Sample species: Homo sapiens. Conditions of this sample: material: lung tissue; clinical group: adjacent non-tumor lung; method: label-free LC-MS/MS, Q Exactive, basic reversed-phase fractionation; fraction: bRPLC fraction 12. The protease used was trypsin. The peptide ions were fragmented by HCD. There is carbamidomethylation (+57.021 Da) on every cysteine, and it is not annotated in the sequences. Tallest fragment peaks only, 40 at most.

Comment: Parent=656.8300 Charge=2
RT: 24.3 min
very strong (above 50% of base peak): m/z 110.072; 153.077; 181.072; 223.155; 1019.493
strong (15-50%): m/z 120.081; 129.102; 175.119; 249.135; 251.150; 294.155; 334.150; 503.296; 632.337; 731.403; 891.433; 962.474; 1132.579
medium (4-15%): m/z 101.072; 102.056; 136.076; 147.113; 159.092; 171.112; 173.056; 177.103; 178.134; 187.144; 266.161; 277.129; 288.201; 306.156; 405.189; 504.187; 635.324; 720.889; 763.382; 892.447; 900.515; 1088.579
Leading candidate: (carb)-HIGACVENTLR
Conf.: high, 90%
Alternative assignments: none in contention
Modified residues: carbamylation on the N-terminus
Monoisotopic mass: 1311.6354 Da
Intensity explained: 62%
Bonds covered: 9 of 10
Organism: Homo sapiens
Measured neutral mass: 1311.645 Da
Peak labels: y1 = 175.119, y2 = 288.201, y4 = 503.296, y5 = 632.337, y6 = 731.403, y7 = 891.433, y8 = 962.474, y9 = 1019.493, y10 = 1132.579, b1 = 181.072, b2 = 294.155, a1 = 153.077, a2 = 266.161, internal-IG = 171.112, E immonium = 102.056, H immonium = 110.072